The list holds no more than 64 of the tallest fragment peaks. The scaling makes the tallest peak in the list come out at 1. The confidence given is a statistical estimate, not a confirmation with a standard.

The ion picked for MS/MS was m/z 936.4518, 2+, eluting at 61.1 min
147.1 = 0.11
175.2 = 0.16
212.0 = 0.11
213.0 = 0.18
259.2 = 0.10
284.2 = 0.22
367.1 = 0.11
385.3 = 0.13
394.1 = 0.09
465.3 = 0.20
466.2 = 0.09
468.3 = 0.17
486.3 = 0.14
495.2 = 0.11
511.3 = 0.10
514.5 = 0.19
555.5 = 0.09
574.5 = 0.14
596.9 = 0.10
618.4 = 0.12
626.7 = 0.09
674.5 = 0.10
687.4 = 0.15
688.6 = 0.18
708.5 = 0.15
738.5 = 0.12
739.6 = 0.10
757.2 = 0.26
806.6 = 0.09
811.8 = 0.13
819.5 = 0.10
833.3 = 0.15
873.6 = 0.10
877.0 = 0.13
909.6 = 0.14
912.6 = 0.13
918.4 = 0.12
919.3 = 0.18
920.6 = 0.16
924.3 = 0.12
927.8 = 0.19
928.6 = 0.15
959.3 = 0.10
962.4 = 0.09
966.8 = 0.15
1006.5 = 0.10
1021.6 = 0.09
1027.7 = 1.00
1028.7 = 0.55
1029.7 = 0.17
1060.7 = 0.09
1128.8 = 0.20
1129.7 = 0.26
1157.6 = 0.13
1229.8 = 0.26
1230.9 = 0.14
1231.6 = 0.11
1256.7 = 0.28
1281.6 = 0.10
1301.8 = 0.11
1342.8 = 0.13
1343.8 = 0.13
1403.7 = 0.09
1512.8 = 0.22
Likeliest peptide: EETPDATTPGWLYVHR
Assignment confidence: 99%
Other contenders: n/a
Modifications: none
Elemental formula: C84H122N22O27
Mass error: +2.2 ppm
Intensity explained: 40%
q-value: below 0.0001
Stretches of unproven order: D5-A6, P9-G10, Y13-H15
Peak annotations: y1 (175.2); b2 (259.2); y8²⁺ (514.5); y4 (574.5); y5 (687.4); y12²⁺ (708.5); y13²⁺ (757.2); y6 (873.6); y7-H2O (912.6); prec-H2O²⁺ (927.8); y8 (1027.7); y8 M+1 (1028.7); y9 (1128.8); a11 (1157.6); y10 (1229.8); y10 M+1 (1230.9); y13 (1512.8)

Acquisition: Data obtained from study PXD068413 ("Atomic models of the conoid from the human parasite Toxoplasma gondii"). Material from Toxoplasma gondii was analysed. The digestion used trypsin. The mass spectrometer used for acquisition was Orbitrap Eclipse. Low-resolution MS/MS; allow 0.5 m/z on fragment masses.